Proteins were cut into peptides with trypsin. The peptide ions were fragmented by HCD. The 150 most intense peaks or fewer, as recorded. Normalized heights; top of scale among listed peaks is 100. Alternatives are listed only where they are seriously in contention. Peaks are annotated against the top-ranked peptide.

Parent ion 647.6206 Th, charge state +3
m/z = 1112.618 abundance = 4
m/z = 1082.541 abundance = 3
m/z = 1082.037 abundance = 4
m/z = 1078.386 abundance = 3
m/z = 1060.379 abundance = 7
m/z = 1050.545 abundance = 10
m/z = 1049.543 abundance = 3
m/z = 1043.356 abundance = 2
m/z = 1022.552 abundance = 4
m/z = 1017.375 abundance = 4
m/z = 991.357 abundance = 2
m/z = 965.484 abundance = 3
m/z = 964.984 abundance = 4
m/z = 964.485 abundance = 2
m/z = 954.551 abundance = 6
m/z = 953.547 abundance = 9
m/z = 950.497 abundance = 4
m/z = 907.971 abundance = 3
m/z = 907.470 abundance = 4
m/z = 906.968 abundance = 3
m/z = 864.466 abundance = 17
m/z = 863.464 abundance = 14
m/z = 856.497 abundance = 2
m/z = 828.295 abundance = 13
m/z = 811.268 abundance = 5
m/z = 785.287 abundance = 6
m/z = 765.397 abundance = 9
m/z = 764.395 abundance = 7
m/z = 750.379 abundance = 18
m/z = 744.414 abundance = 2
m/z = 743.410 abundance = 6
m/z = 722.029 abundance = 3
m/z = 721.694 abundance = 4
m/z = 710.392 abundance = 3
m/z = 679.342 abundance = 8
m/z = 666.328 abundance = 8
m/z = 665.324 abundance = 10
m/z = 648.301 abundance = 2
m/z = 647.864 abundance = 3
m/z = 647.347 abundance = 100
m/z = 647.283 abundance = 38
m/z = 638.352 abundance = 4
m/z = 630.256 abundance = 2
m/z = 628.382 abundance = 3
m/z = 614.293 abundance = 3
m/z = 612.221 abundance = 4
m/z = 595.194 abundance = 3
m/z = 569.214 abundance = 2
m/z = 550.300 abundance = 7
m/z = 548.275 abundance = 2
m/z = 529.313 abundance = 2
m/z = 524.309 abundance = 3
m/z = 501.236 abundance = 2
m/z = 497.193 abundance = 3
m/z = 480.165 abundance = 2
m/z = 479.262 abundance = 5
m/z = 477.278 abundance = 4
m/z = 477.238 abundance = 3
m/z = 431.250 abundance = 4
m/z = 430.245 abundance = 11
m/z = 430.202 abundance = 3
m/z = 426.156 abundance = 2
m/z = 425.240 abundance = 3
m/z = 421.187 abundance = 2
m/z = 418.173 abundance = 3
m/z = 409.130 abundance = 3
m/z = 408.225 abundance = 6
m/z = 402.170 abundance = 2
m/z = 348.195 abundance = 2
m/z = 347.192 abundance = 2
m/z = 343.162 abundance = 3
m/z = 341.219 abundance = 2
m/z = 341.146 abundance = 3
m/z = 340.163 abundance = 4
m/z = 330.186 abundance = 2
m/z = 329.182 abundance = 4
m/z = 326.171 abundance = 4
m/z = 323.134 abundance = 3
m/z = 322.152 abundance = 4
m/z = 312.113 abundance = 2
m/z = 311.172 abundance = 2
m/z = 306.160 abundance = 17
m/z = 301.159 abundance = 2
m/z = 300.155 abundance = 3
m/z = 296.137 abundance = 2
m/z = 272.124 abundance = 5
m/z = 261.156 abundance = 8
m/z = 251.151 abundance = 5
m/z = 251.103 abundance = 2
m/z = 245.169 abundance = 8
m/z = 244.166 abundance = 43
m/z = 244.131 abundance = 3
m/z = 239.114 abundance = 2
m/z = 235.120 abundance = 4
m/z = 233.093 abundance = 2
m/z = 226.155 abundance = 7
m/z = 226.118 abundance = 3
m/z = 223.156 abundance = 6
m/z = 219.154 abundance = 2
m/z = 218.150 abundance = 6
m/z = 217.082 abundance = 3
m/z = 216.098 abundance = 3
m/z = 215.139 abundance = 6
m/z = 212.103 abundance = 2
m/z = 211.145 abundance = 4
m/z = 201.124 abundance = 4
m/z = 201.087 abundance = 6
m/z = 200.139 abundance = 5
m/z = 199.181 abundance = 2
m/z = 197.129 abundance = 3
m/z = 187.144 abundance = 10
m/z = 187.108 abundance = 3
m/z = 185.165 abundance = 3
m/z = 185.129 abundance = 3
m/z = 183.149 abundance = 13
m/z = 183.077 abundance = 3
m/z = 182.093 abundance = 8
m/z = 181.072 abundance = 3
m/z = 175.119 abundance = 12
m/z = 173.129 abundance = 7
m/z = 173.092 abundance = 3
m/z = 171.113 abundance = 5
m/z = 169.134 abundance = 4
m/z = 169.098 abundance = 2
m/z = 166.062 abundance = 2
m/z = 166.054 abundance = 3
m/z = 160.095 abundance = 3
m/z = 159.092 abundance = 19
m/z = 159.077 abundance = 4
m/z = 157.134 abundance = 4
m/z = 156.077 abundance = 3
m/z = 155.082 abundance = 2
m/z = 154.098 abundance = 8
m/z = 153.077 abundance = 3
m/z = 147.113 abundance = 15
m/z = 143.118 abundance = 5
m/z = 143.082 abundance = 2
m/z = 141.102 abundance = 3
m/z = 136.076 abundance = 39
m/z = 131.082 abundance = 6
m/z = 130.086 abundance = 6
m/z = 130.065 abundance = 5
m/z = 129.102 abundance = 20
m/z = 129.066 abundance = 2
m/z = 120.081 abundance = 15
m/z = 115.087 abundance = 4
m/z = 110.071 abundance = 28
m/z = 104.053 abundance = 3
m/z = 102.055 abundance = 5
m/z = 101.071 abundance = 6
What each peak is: 147.11 y1 +K, 261.16 y2 +N, 131.08 y2^2, 408.23 y3 +F, 479.26 y4 +A, 550.30 y5 +A, 679.34 y6 +E, 750.38 y7 +A, 863.46 y8 +I, 950.50 y9 +S, 665.32 y12^2 +TDY, 181.07 b1 +(carb)-H, 312.11 b2 +M, 426.16 b3 +N, 497.19 b4 +A, 612.22 b5 +D, 828.30 b7 +TD, 991.36 b8 +Y, 1078.39 b9 +S, 129.10 y1-18, 130.09 y1-17, 244.13 y2-17, 548.28 y10-18^2, 409.13 b3-17, 480.17 b4-17, 595.19 b5-17, 811.27 b7-17, 1060.38 b9-18, 153.08 a1, 272.12 int AEA, 343.16 int AEAA, 102.06 Imm-E, 104.05 Imm-M, 110.07 Imm-H, 120.08 Imm-F, 136.08 Imm-Y
Possible identities:
#1 (carb)-HMNADTDYSIAEAAFNK: 0.90
Mods: carbamylation on the N-terminus
Formula: C82H121N23O30S
Precursor error: +1.5 ppm
Cleavages seen: 15 of 16
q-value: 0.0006
Measured neutral mass: 1939.840 Da
Residues the ladder does not order: T6-D7